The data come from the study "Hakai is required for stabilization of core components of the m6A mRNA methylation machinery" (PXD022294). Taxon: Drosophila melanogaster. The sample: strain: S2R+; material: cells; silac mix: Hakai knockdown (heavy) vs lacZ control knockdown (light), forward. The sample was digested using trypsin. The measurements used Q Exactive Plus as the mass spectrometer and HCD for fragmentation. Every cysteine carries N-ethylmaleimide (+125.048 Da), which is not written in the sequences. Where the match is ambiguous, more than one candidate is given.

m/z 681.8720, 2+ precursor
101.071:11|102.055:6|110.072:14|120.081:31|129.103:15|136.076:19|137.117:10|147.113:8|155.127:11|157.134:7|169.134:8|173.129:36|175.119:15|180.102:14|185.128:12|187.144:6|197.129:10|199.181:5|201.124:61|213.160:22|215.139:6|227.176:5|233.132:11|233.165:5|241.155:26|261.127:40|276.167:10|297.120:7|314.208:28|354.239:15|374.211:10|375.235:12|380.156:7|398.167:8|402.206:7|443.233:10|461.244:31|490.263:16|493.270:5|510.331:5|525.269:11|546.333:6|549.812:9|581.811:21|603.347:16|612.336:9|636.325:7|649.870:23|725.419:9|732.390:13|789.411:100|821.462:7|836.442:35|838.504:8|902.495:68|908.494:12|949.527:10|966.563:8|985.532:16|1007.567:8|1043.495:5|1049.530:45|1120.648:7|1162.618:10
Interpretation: SLIM(+15.99)LGEIDVTR 99%
Modified residues: oxidation on M4
Elemental formula: C58H103N15O20S
Calculated monoisotopic mass: 1361.7225 Da
Precursor mass error: +5.1 ppm
Matched intensity: 61%
Order taken from the database: S1-L2
Fragment ions:
  102.055 imm(E)
  173.129 a2
  175.119 y1
  199.181 internal LI-CO
  201.124 b2
  227.176 internal LI
  233.132 internal IM(+15.99)-CO
  261.127 internal IM(+15.99)
  276.167 y2
  314.208 b3
  374.211 internal LIM(+15.99)
  375.235 y3
  443.233 b4-H2O
  461.244 b4
  490.263 y4
  493.270 y9-CH4SO++
  510.331 b5-CH4SO
  525.269 y9++
  549.812 y10-CH4SO++
  581.811 y10++
  603.347 y5
  649.870 precursor-CH4SO++
  732.390 y6
  789.411 y7
  902.495 y8
  985.532 y9-CH4SO
  1049.530 y9
  1162.618 y10